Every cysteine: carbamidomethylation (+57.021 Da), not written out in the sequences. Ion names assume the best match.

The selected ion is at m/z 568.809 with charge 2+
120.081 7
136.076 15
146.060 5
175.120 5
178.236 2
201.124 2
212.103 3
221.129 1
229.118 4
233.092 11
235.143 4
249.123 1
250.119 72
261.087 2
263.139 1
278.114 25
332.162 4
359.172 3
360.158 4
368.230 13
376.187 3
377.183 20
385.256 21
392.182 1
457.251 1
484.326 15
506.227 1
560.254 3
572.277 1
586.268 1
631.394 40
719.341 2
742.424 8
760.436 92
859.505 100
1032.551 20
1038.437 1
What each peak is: {"175.12": "y1 +R", "385.26": "y3 +PL", "484.33": "y4 +V", "631.39": "y5 +F", "760.44": "y6 +E", "859.51": "y7 +V", "278.11": "b2 +NY", "377.18": "b3 +V", "506.23": "b4 +E", "368.23": "y3-NH3", "742.42": "y6-H2O", "261.09": "b2-NH3", "359.17": "b3-H2O", "360.16": "b3-NH3", "250.12": "a2", "201.12": "VE-CO internal", "229.12": "VE internal", "235.14": "YV-CO internal", "263.14": "YV internal", "376.19": "VEF internal", "392.18": "YVE internal", "120.08": "immonium F", "136.08": "immonium Y"}
What it could be:
#1 NYVEFVPLR 0.99
Chemical formula: C54H81N13O14; Theoretical neutral mass: 1135.6026 Da; Intensity explained: 89%; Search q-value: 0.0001; Source protein: H(+)-transporting two-sector ATPase (LOC113496116, A0A7E5VRS4); Location: 468-476; Organism: Trichoplusia ni; Measured neutral mass: 1135.603 Da; Residues the ladder does not order: N1-Y2, P7-L8

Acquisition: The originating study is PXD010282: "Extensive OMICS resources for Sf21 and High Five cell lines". The study covers Spodoptera frugiperda and Trichoplusia ni. The sample: strain: High Five; material: cells; extract: tryptic peptides, high pH reversed-phase prefractionated; method: MaxQuant Andromeda peak list, HCD FTMS. Peptides were generated by digestion with trypsin. The peak lists were processed by MaxQuant, which moves fragments of known charge to their 1+ m/z.